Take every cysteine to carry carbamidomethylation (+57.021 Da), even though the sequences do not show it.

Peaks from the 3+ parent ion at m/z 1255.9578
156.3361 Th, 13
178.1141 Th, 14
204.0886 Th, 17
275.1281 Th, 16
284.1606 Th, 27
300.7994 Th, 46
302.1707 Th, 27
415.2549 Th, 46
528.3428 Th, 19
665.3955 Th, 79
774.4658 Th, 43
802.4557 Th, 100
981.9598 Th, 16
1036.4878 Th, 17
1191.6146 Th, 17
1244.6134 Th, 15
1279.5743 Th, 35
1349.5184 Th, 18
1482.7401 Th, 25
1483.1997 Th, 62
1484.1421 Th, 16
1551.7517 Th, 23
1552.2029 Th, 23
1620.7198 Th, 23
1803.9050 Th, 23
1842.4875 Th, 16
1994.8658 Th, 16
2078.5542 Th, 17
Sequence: STLLIHHPQYAWLQDLGLREDNEGVFNGSWGGR 90%
Calculated mass: 3764.8448 Da | Precursor error: +1.8 ppm | Backbone bonds with an ion: 8 of 32 | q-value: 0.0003 | Stretches of unproven order: S1-L3, P8-D15, L16-D21, N22-E23, G24-R33
Ion assignments:
m/z 284.1606: b3-H2O
m/z 302.1707: b3
m/z 415.2549: b4
m/z 528.3428: b5
m/z 665.3955: b6
m/z 802.4557: b7
m/z 981.9598: y18^2
m/z 1036.4878: y10
m/z 1279.5743: y12
m/z 1803.9050: b15

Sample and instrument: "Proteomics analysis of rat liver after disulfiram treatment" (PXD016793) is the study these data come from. The sample was taken from Rattus norvegicus. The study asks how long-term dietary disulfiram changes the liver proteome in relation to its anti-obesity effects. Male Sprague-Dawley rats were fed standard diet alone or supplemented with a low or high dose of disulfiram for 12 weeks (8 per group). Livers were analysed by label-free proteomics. Sample details: strain: Sprague-Dawley; material: liver; treatment: none (standard diet alone); dose: 0 mg/kg body weight; medium: standard diet; time: 12 weeks. Digestion enzyme: trypsin. Which instrument and fragmentation? Q Exactive and HCD.